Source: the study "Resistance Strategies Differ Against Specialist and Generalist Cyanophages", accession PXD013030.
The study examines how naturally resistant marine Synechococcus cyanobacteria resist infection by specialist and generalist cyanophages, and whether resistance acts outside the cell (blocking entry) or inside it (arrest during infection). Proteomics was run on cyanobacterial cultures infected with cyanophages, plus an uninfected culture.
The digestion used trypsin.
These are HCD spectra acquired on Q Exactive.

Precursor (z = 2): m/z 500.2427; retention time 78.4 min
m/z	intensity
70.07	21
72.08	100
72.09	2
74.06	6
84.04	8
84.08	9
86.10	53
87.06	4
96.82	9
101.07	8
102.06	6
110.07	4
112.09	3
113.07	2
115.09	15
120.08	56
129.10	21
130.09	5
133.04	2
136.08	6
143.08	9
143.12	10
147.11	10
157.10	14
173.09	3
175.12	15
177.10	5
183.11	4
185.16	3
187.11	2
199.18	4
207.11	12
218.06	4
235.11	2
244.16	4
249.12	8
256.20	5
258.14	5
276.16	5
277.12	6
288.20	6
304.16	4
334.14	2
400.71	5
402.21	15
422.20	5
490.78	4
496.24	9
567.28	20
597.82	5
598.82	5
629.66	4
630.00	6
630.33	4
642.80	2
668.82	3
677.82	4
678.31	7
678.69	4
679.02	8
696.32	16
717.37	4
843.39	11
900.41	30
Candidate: VGFEAGYEK
Reliability: 0.99
Molecular formula: C46H66N10O15 | Error: -0.1 ppm | Backbone bonds with an ion: 7 of 8 | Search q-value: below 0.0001 | Measured neutral mass: 998.471 Da
Peak annotations: {"72.08": "imm. V", "120.08": "imm. F", "900.41": "y8+", "129.10": "a2+", "567.28": "y5+", "696.32": "y6+", "157.10": "b2+", "843.39": "y7+", "147.11": "y1+", "84.08": "imm. K-NH3", "496.24": "y4+", "84.04": "imm. E-H2O", "249.12": "internal FE-CO", "678.31": "y6-H2O+", "277.12": "internal FE", "136.08": "imm. Y", "102.06": "imm. E", "422.20": "y7++", "130.09": "y1-NH3+", "276.16": "y2+", "258.14": "y2-H2O+", "304.16": "b3+", "334.14": "internal GFE"}